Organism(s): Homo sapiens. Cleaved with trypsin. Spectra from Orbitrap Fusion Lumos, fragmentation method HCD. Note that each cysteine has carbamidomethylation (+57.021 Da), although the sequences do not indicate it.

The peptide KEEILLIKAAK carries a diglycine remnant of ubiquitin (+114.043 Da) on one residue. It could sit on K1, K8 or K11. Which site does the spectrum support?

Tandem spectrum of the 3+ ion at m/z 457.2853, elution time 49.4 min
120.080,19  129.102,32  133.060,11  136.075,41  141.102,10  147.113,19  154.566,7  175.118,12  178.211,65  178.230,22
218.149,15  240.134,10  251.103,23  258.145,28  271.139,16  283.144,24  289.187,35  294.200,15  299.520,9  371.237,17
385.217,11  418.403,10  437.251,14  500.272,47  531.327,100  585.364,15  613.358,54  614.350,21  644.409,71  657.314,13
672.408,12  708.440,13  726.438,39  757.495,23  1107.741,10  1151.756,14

Modified at K8: KEEILLIK[GG]AAK. Ion(s) y(1) at 147.113, y(2) at 218.149 and y(3) at 289.187: match for K8, no match for K11. The observation of y(4) at 531.327, b(5) at 613.358 and y(5) at 644.409 is consistent with K8 and inconsistent with K1.

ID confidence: 0.99
Annotation:
ion	m/z
y(4)	531.327
y(5)	644.409
b(5)	613.358
b(4)	500.272
b(6)	726.438
y(3)	289.187
y(1)-H2O	129.102
b(2)	258.145
y(6)	757.495
y(1)	147.113
a(5)	585.364
y(2)	218.149
internal-K[GG]AA	385.217
b(2)-H2O	240.134